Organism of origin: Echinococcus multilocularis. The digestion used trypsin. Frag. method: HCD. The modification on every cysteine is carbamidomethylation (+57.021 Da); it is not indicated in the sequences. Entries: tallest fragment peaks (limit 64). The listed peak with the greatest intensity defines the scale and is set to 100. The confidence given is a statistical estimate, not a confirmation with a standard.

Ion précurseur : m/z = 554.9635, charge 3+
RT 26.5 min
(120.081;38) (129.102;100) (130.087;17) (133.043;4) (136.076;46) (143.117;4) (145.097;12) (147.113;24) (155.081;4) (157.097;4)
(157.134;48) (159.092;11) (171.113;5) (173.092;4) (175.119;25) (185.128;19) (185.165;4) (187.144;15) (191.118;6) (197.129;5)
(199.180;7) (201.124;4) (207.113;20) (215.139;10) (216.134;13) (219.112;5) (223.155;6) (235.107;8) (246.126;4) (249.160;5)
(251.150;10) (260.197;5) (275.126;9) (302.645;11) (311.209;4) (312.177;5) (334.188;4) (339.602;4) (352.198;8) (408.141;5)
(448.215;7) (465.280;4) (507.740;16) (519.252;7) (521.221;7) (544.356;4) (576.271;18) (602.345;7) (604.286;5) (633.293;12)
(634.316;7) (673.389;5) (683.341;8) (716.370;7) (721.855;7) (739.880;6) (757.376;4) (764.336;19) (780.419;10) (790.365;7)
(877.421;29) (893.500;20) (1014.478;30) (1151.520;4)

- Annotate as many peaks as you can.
  y1 at 175.12, y4 at 448.22, y5 at 519.25, y6 at 633.29, y7 at 764.34, y8 at 877.42, y9 at 1014.48, y9^2 at 507.74, y10^2 at 576.27, y12^2 at 683.34, y13^2 at 739.88, b2 at 185.13, a2 at 157.13, internal TIH-H2O at 334.19, internal TIH at 352.20, internal ITIH at 465.28

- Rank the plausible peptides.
  ALITIHHLMNAGSER
Estimated probability: 99%

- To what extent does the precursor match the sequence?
  Calc. m/z 554.9630, error +0.9 ppm.

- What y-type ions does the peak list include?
  y1, y4, y5, y6, y7, y8, y9, y10, y12 and y13.

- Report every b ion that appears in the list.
  b2.

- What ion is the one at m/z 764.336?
  m/z 764.336 = y7; the last 7 residues (MNAGSER), charge 1+.